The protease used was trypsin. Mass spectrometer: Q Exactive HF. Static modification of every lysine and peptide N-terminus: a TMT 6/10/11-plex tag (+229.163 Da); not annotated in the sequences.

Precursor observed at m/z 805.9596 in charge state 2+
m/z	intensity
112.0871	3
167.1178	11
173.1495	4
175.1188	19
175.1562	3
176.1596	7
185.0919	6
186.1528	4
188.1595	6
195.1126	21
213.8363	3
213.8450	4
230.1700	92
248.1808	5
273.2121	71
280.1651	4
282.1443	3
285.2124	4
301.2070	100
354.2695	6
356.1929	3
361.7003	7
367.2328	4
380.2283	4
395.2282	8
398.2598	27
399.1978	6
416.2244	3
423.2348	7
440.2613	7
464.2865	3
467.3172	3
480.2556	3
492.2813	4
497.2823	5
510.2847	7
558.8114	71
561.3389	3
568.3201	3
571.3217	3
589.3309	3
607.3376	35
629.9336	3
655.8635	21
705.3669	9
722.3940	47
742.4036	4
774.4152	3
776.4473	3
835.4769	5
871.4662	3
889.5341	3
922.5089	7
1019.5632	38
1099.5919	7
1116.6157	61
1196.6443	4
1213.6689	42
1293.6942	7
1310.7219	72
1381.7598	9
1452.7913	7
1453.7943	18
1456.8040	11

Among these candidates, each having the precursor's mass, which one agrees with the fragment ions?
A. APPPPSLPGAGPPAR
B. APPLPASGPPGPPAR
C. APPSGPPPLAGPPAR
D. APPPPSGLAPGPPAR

The answer is A.

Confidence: secure
Assigned peaks:
112.09 → imm. R-NH3
167.12 → int. PP-CO
175.12 → y1
185.09 → int. PS
195.11 → int. PP
230.17 → whole tag
273.21 → a1
282.14 → int. PPS
301.21 → b1
361.70 → y8^2+
395.23 → int. PPSL
398.26 → b2
423.23 → y4-NH3
440.26 → y4
467.32 → a3
480.26 → y5-NH3
492.28 → int. PPPSL
497.28 → y5
510.28 → y11^2+
558.81 → y12^2+
568.32 → y6
589.33 → int. PPPPSL
607.34 → y13^2+
655.86 → y14^2+
705.37 → y8-NH3
722.39 → y8
776.45 → b6
835.48 → y9
889.53 → b7
922.51 → y10
1019.56 → y11
1099.59 → y12-NH3
1116.62 → y12
1196.64 → y13-NH3
1213.67 → y13
1293.69 → y14-NH3
1310.72 → y14